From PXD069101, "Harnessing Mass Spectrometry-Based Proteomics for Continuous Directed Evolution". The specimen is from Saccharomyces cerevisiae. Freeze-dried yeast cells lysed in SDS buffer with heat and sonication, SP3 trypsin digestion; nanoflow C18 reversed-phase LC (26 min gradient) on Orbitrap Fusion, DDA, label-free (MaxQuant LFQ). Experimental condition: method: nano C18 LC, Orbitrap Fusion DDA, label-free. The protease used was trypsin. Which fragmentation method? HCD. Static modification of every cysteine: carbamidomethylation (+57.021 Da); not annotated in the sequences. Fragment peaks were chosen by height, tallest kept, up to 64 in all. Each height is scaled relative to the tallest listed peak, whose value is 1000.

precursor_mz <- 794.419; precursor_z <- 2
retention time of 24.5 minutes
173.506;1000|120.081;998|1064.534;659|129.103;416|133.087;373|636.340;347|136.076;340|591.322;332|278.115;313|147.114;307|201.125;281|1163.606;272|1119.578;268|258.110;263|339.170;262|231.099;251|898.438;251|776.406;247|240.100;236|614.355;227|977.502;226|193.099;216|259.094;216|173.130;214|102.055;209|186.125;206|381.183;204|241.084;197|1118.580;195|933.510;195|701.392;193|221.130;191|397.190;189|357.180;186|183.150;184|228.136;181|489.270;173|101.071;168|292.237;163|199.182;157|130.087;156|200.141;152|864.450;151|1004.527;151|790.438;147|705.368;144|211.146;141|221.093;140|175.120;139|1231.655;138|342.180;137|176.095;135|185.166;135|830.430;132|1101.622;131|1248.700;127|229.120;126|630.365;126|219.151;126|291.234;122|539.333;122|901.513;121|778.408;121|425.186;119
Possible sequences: {"EQVLNDVTSILNDK": "almost certain, 99%"}
Mods: none
Elemental formula: C67H114N18O26
Intensity explained: 24%
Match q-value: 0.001
Taxon: Saccharomyces cerevisiae
Measured neutral mass: 1586.823 Da
Stretches of unproven order: E1-Q2, D6-V7, T8-I10, L11-D13
Annotated peaks: 101.071 -> imm(Q); 102.055 -> a1; 129.103 -> y1-H2O; 130.087 -> y1-NH3; 147.114 -> y1; 240.100 -> b2-H2O; 241.084 -> b2-NH3; 258.110 -> b2; 339.170 -> b3-H2O; 357.180 -> b3; 489.270 -> y4; 790.438 -> y7; 1004.527 -> y9; 1118.580 -> y10; 1119.578 -> y10 M+1; 1231.655 -> y11